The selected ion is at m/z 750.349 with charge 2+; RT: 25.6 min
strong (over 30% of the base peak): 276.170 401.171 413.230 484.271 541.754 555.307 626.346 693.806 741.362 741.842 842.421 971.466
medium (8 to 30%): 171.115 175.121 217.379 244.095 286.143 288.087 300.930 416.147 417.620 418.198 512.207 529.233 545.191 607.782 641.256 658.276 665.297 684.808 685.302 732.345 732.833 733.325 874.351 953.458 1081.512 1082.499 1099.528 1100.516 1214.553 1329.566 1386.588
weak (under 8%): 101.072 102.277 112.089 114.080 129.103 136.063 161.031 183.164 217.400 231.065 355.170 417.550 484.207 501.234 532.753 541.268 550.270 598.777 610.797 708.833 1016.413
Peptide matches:
1. IGDDQETDAAAHTR | 99%
PTMs: none
Elemental formula: C59H94N20O26
Monoisotopic mass: 1498.6648 Da
Observed mass: 1498.683 Da
Order not fixed by the main ion series: T7-D8
Matched peaks:
* 101.072 = imm. Q
* 112.089 = imm. R-NH3
* 171.115 = b(2)
* 175.121 = y(1)
* 231.065 = internal-DD
* 244.095 = internal-DQ
* 276.170 = y(2)
* 286.143 = b(3)
* 288.087 = internal-GDD
* 401.171 = b(4)
* 413.230 = y(3)
* 416.147 = internal-GDDQ
* 484.271 = y(4)
* 501.234 = a(5)
* 512.207 = b(5)-NH3
* 529.233 = b(5)
* 541.268 = y(10)-H2O++
* 541.754 = y(10)-NH3++
* 550.270 = y(10)++
* 555.307 = y(5)
* 598.777 = y(11)-H2O++
* 607.782 = y(11)++
* 626.346 = y(6)
* 641.256 = b(6)-NH3
* 658.276 = b(6)
* 665.297 = y(12)++
* 684.808 = y(13)-H2O++
* 693.806 = y(13)++
* 741.842 = precursor-NH3++
* 842.421 = y(8)
* 874.351 = b(8)
* 953.458 = y(9)-H2O
* 971.466 = y(9)
* 1081.512 = y(10)-H2O
* 1082.499 = y(10)-NH3
* 1099.528 = y(10)
* 1214.553 = y(11)
* 1329.566 = y(12)
* 1386.588 = y(13)

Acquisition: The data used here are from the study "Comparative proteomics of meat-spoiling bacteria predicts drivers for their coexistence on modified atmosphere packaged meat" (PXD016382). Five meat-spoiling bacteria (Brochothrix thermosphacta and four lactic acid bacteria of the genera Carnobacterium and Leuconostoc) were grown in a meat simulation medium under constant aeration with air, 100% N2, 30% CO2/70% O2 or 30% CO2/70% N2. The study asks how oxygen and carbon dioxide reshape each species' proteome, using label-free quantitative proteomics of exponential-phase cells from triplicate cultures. Recorded for this sample: material: bacterial cells; medium: meat simulation medium; time: exponential growth phase. The digestion used trypsin. Instrument: Q Exactive HF-X, HCD.